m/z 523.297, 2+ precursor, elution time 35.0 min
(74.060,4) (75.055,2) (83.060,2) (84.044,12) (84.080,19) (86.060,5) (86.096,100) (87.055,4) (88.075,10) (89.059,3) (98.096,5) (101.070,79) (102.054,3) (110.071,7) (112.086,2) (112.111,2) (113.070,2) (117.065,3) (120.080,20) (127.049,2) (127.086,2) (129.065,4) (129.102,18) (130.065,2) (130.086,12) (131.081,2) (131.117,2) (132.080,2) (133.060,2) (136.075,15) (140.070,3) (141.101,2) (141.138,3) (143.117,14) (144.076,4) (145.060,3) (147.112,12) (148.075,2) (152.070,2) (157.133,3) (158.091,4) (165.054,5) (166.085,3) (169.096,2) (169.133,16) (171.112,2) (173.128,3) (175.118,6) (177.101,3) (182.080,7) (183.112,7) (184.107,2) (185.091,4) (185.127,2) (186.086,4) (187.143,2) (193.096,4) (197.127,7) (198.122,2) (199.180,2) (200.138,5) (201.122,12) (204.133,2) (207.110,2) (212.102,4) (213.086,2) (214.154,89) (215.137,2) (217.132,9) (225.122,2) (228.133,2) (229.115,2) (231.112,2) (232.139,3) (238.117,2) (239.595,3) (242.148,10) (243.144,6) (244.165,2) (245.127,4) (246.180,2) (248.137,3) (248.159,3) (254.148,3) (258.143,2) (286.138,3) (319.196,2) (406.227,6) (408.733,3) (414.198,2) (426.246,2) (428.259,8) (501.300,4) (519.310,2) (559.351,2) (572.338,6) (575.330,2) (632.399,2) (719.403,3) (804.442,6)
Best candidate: [Carbamidomethyl]-ALGDLISATK
Confidence: 70%
Close rivals: none found
Observed mass: 1044.579 Da
Ion assignments:
- Imm-T, 74.060
- Imm-K-17, 84.080
- Imm-L/I, 86.096
- a1, 101.070
- b1, 129.065
- y1-18, 129.102
- y1-17, 130.086
- internal-LG-28, 143.117
- y1, 147.112
- internal-LG, 171.112
- internal-IS-28, 173.128
- internal-IS-18, 183.112
- internal-IS, 201.122
- a2, 214.154
- internal-DL, 229.115
- b2, 242.148
- y2, 248.159
- internal-LGD, 286.138
- y3, 319.196
- y4, 406.227
- b4, 414.198
- y5-18, 501.300
- y5, 519.310
- y6, 632.399
- y8, 804.442

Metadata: Runs compare knockout and wild-type samples across two acquisition batches. The later batch pairs liver and lung samples from individual knockout and wild-type animals; the earlier batch splits samples into H and L groups. Proteolytic enzyme: trypsin. Fragmentation technique: HCD.